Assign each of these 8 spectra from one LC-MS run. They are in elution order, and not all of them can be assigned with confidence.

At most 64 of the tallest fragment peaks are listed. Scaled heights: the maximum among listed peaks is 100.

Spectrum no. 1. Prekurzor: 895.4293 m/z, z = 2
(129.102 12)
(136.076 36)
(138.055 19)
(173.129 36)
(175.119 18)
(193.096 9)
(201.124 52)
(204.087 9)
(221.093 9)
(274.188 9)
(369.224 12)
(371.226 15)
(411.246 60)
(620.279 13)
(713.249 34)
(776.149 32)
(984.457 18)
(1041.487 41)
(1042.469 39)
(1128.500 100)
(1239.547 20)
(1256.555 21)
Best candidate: SLLGYQSGGGSAGEDHVR
P(correct): 0.99
PTMs: none
Explained intensity: 75%
Backbone bonds with an ion: 9 of 17
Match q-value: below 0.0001
Taxon: Mus musculus
Assignments: Y immonium (136.08); a2 (173.13); y1 (175.12); int. GY-CO (193.10); b2 (201.12); int. GY (221.09); y2 (274.19); b4 (371.23); y3 (411.25); y13-NH3^2 (620.28); y10 (984.46); y11 (1041.49); y12 (1128.50); y13-NH3 (1239.55); y13 (1256.56)

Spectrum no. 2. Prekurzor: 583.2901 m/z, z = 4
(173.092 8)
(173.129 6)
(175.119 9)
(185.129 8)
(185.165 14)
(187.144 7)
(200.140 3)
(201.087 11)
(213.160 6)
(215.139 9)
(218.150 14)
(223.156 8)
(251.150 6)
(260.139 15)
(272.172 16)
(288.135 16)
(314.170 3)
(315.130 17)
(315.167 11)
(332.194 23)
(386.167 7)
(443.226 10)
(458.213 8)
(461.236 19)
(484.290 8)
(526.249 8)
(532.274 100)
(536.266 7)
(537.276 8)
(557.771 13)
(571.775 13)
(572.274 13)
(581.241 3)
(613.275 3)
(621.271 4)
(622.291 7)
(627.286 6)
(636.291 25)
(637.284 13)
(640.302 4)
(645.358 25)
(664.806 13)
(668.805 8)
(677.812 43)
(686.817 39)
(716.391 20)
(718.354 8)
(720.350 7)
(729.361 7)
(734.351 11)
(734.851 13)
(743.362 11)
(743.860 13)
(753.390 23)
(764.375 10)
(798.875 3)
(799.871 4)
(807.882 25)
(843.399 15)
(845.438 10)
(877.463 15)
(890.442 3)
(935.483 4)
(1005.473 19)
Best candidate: IVDRPGDHDHETLEAIAENAK
P(correct): 0.99
PTMs: none
Explained intensity: 74%
Backbone bonds with an ion: 15 of 20
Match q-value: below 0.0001
Taxon: Mus musculus
Assignments: int. EA-CO (173.09); int. AI (185.13); a2 (185.17); int. TL-CO (187.14); y2-H2O (200.14); int. EA (201.09); b2 (213.16); int. TL (215.14); y2 (218.15); int. LEA (314.17); int. AEN (315.13); y3-NH3 (315.17); y3 (332.19); int. AENA (386.17); y4-H2O (443.23); b12^3 (458.21); y4 (461.24); b4 (484.29); y5 (532.27); b10^2 (571.78); b10^2 13C (572.27); b11-H2O^2 (627.29); b11^2 (636.29); y6 (645.36); b12-H2O^2 (677.81); b12^2 (686.82); y7 (716.39); b13-H2O^2 (734.35); b13-NH3^2 (734.85); b13^2 (743.36); b13^2 13C (743.86); b7 (753.39); b14-H2O^2 (798.88); b14^2 (807.88); b15^2 (843.40); y8 (845.44); b8 (890.44); b9 (1005.47)

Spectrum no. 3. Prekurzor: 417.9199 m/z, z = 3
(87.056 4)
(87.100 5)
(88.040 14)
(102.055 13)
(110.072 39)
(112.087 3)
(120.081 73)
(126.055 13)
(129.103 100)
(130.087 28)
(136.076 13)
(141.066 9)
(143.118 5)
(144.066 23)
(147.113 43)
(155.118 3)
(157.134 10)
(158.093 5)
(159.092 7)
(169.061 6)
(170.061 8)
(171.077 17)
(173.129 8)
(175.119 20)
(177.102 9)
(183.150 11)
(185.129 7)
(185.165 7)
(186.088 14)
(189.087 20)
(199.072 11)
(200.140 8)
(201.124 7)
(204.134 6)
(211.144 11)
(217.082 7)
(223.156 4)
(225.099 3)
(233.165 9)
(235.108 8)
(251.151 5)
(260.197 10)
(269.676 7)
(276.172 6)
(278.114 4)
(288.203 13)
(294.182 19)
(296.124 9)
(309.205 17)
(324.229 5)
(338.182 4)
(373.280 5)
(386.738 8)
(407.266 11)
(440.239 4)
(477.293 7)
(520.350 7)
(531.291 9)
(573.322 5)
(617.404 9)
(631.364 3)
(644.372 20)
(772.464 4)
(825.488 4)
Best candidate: ANIKDLSHILK
P(correct): 0.99
PTMs: none
Explained intensity: 36%
Backbone bonds with an ion: 6 of 10
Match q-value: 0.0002
Taxon: Mus musculus
Assignments: N immonium (87.06); D immonium (88.04); H immonium (110.07); y1-H2O (129.10); y1-NH3 (130.09); y1 (147.11); a2 (158.09); b2-NH3 (169.06); b2 (186.09); y2 (260.20); int. LSH (338.18); y3 (373.28); b8^2 (440.24); y8^2 (477.29); y7 (825.49)

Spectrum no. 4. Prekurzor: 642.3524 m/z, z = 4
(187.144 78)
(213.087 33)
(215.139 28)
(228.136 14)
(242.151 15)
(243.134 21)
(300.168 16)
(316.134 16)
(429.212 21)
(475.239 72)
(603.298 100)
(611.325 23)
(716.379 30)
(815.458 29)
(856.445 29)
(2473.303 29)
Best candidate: LEWLSLLPDAEKLDQVLQWNR
P(correct): 0.90
PTMs: none
Explained intensity: 78%
Backbone bonds with an ion: 7 of 20
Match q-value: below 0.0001
Taxon: Mus musculus
Assignments: int. PD (213.09); a2 (215.14); int. QV (228.14); int. LQ (242.15); b2 (243.13); int. WL (300.17); b3 (429.21); y3 (475.24); y4 (603.30); b5-H2O (611.33); y5 (716.38); y6 (815.46); y14^2 (856.45)

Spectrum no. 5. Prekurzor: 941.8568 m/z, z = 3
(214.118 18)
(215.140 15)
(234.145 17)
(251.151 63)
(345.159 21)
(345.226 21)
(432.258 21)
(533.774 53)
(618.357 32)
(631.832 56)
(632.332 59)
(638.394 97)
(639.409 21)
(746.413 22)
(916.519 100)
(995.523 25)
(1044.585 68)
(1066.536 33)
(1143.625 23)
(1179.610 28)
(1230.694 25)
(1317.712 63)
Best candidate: LHPSSSLC[Carbamidomethyl]LALTLLSSVQGLQSVSGLR
P(correct): 0.90
PTMs: carbamidomethylation on C8
Explained intensity: 77%
Backbone bonds with an ion: 11 of 26
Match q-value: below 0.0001
Taxon: Mus musculus
Assignments: int. LT (215.14); b2 (251.15); int. C[Carbamidomethyl]LA (345.16); y3 (345.23); y4 (432.26); b10^2 (533.77); y6 (618.36); b12-H2O^2 (631.83); b12-H2O^2 13C (632.33); y7 (746.41); y9 (916.52); y10 (1044.59); b10 (1066.54); b11 (1179.61); y12 (1230.69); y13 (1317.71)

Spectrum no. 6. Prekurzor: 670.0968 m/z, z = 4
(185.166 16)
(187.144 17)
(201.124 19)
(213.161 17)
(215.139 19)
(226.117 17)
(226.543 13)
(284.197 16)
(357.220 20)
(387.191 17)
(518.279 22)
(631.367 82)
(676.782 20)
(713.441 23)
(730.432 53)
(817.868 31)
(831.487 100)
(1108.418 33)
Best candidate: YC[Carbamidomethyl]DHENAAFKDVALVLTVLLEEK
P(correct): 0.90
PTMs: carbamidomethylation on C2
Explained intensity: 83%
Backbone bonds with an ion: 6 of 22
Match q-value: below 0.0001
Taxon: Mus musculus
Assignments: int. LV-CO (185.17); int. LT-CO (187.14); int. TV (201.12); int. LV (213.16); int. LT (215.14); int. VAL (284.20); y3-H2O (387.19); y4 (518.28); y5 (631.37); y6 (730.43); b14^2 (817.87); y7 (831.49); b9 (1108.42)

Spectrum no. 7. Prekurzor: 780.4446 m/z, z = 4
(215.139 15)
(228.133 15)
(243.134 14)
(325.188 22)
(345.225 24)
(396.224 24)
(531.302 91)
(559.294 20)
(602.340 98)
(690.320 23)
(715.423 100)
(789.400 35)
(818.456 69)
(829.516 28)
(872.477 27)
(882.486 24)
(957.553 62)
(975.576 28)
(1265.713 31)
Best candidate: APNLYMVPQGIRPVVQLTAIEILAWGLR
P(correct): 0.90
PTMs: none
Explained intensity: 85%
Backbone bonds with an ion: 11 of 27
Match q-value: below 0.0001
Taxon: Mus musculus
Assignments: int. LT (215.14); int. NL (228.13); int. IE (243.13); int. PNL (325.19); y3 (345.23); b4 (396.22); y4 (531.30); b5 (559.29); y5 (602.34); b6 (690.32); y6 (715.42); b7 (789.40); b15^2 (818.46); b16^2 (882.49); y8 (957.55)

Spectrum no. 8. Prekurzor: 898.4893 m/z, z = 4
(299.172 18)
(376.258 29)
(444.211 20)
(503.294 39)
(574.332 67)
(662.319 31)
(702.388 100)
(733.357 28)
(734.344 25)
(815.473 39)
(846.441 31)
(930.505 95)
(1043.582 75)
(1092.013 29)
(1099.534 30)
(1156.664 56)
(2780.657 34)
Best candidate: AYTTQSLASVAYQINALANNVLQLLDIQASQLR
P(correct): 0.60
Alternatives: something unlisted 0.40
Assignments: int. INA (299.17); y4 (503.29); y5 (574.33); y6 (702.39); y7 (815.47); y8 (930.51); y9 (1043.58); y10 (1156.66)

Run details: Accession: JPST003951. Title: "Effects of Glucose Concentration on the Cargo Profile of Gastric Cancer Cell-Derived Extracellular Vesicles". Derived from Mus musculus. Protease: trypsin. These spectra were measured on Q Exactive.